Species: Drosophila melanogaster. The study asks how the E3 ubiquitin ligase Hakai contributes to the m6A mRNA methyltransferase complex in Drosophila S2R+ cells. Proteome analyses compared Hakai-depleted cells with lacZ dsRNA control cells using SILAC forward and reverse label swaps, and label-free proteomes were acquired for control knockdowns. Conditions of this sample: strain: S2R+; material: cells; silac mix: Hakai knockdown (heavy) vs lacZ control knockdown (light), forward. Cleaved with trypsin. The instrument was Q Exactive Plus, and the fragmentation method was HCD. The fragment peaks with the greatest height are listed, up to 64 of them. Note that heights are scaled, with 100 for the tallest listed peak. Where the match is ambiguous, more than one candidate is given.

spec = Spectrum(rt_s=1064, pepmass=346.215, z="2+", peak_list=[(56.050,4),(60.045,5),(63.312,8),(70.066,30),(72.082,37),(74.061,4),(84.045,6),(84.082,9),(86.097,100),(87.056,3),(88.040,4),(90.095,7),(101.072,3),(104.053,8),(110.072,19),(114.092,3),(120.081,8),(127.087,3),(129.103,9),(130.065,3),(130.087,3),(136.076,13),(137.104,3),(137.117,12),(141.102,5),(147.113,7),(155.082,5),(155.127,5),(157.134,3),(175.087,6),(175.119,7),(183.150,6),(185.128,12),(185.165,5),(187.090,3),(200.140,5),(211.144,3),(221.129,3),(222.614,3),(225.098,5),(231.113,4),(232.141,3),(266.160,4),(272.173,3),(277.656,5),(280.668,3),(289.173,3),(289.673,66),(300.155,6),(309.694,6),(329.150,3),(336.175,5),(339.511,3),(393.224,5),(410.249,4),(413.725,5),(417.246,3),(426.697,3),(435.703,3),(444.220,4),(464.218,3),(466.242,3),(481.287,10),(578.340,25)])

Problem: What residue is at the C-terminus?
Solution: K, lysine.

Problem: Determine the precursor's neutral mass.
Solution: 690.415 Da = 2 × (m/z − 1.00728).

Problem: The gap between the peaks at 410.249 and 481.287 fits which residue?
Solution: The difference is 71.038, which corresponds to alanine (A), residue mass 71.037.

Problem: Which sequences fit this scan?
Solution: LPATGPK[Label:13C(6)15N(2)]
Certainty: fairly confident
Competing matches: none

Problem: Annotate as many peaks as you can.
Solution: P immonium = 70.066, T immonium = 74.061, L/I immonium = 86.097, int. GP-CO = 127.087, y1-H2O = 137.117, int. GP = 155.082, y1 = 155.127, a2 = 183.150, b2 = 211.144, y5-H2O++ = 232.141, y6-H2O++ = 280.668, y6++ = 289.673, y4-NH3 = 393.224, y4 = 410.249, y5 = 481.287, y6 = 578.340

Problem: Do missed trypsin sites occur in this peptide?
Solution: There are none.

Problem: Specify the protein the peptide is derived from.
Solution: LD38689p (TTLL12, Q7JVG6), residues 421 to 427.